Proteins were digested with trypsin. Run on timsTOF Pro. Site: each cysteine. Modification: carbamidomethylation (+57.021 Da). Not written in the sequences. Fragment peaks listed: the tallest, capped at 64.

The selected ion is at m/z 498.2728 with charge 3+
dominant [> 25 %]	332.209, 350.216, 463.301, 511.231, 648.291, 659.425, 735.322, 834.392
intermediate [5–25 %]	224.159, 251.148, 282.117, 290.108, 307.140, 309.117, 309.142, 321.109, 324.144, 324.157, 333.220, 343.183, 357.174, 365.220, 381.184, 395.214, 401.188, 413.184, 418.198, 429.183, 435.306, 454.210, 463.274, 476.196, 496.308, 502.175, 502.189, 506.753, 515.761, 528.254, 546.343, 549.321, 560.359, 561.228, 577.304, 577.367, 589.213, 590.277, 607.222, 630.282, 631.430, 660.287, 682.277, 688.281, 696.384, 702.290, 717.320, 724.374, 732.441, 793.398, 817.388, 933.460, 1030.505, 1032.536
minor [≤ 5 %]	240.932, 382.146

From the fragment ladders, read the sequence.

Precursor m/z = 498.2728, charge = 3+, neutral mass = 1491.797 Da.

y ladder from the C-terminus, baseline water + proton = 19.018:
y2 307.140: +288.122 = maybe C(+57.02) + K; order not shown
y3 454.210: +147.070 = F
y4 511.231: +57.021 = G
y5 648.291: +137.060 = H
y6 735.322: +87.031 = S
y7 834.392: +99.070 = V
y8 933.460: +99.068 = V
y9 1030.505: +97.045 = P
The whole peptide (MH+) lies 462.30 above the last y ion, matching residues not identified by this step

Beginning at a proton (1.007), read the b ions from the N-terminus:
b2 251.148: +250.141 = maybe H + L/I; order not shown
b3 350.216: +99.068 = V
b4 463.301: +113.085 = L/I
b5 560.359: +97.058 = P
b6 659.425: +99.066 = V

These singly charged ions give only part of the sequence: <250.141>VLPVVSHGF<288.122>. L = Leu or Ile.

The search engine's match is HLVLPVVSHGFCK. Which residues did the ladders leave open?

250.141 = HL (calculated 250.143)
288.122 = C(+57.02)K (calculated 288.126)
The peptide's calculated mass is 1491.802 Da.

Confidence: confident, 99%
Assigned peaks: {"b2": 251.15, "internal SHG": 282.12, "y2": 307.14, "b3-H2O": 332.21, "b3": 350.22, "internal VSHG": 381.18, "a4": 435.31, "y3": 454.21, "b4": 463.30, "internal HGFC": 502.19, "y9-H2O^2": 506.75, "y4": 511.23, "y9^2": 515.76, "b5": 560.36, "internal PVVSHG": 577.30, "a6": 631.43, "y5": 648.29, "b6": 659.43, "y6-H2O": 717.32, "y6": 735.32, "y7": 834.39, "y8": 933.46, "y9": 1030.51}